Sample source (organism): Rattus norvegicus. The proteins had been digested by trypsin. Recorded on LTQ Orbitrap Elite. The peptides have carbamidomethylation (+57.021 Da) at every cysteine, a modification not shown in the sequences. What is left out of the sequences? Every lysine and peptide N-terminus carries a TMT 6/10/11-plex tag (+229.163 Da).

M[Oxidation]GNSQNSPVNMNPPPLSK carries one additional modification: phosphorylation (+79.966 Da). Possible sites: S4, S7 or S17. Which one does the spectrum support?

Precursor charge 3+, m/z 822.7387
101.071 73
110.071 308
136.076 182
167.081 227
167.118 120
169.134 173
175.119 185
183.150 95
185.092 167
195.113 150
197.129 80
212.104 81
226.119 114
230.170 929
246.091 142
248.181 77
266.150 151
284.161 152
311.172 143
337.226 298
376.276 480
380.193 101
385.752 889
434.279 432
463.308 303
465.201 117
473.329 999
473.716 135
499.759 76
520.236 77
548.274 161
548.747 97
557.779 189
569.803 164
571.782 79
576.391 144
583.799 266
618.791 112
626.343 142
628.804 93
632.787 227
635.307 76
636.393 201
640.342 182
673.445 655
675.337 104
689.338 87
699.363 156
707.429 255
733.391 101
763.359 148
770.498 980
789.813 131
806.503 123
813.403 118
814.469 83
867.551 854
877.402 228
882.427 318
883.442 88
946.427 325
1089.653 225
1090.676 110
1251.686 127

A modification at S7 accounts for b4 at 635.307, b5 at 763.359 and b6 at 877.402, whereas one at S4 does not. Putting the modification on S7 matches y5 2+ at 385.752, y5 at 770.498 and y6 at 867.551; putting it on S17 does not. The position is S7, as in M[Oxidation]GNSQNS[Phospho]PVNMNPPPLSK.

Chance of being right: 99%
Assignments: 376.276 = y1, 463.308 = y2, 576.391 = y3, 673.445 = y4, 337.226 = y4 2+, 770.498 = y5, 385.752 = y5 2+, 867.551 = y6, 434.279 = y6 2+, 548.274 = b3, 635.307 = b4, 763.359 = b5, 877.402 = b6, 699.363 = b5-CH4SO, 813.403 = b6-CH4SO, 946.427 = b7-H3PO4, 167.118 = internal PP-CO, 169.134 = internal PV-CO, 195.113 = internal PP, 197.129 = internal PV, 212.104 = internal NP, 246.091 = internal NM, 311.172 = internal PVN, 101.071 = Imm-Q, 230.170 = intact tag